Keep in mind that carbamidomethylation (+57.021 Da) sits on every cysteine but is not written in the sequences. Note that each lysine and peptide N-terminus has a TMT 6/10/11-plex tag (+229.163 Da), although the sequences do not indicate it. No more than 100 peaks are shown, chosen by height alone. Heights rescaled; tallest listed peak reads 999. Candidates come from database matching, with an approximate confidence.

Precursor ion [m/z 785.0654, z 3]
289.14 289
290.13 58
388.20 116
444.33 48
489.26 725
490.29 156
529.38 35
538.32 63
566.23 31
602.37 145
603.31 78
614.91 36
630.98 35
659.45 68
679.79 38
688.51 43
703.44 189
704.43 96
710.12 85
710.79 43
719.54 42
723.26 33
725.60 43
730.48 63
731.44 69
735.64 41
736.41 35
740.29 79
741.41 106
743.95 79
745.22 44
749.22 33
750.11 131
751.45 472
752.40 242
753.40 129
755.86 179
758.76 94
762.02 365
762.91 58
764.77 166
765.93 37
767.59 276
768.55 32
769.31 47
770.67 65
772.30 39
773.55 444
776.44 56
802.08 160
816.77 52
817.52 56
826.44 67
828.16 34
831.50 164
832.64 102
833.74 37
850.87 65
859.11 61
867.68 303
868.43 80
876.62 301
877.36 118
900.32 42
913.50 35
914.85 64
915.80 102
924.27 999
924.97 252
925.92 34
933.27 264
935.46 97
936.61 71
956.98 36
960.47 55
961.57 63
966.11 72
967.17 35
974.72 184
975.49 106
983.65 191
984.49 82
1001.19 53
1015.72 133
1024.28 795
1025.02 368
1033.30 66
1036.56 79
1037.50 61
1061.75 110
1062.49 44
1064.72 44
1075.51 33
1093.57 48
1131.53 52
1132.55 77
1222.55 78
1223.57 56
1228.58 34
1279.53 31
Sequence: ITYQP(+15.99)STGEGNEQTITVGGR
How sure: unlikely
Measured neutral mass: 2352.174 Da
Annotated peaks:
y3+: 289.14
y4+: 388.20
b2+: 444.33
y5+: 489.26
y5+ M+1: 490.29
y6+: 602.37
y12++: 630.98
y13++: 659.45
y7+: 703.44
y7+ M+1: 704.43
y14++: 710.12
b12++: 762.02
y8+: 831.50
y8+ M+1: 832.64
b14-H2O++: 867.68
b14++: 876.62
b15-H2O++: 924.27
b15++: 933.27
b6+: 935.46
b6+ M+1: 936.61
y9+: 960.47
b16-H2O++: 974.72
b16++: 983.65
b17-H2O++: 1024.28
b7+: 1036.56
b7+ M+1: 1037.50
b18++: 1061.75
b8+: 1093.57
y11+: 1131.53
b9+: 1222.55
b9+ M+1: 1223.57

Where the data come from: The biological material was derived from Mus musculus. The proteins had been digested by trypsin. The spectra come from Orbitrap Fusion Lumos, and fragmentation was by CID. Fragment m/z values are accurate only to about 0.5.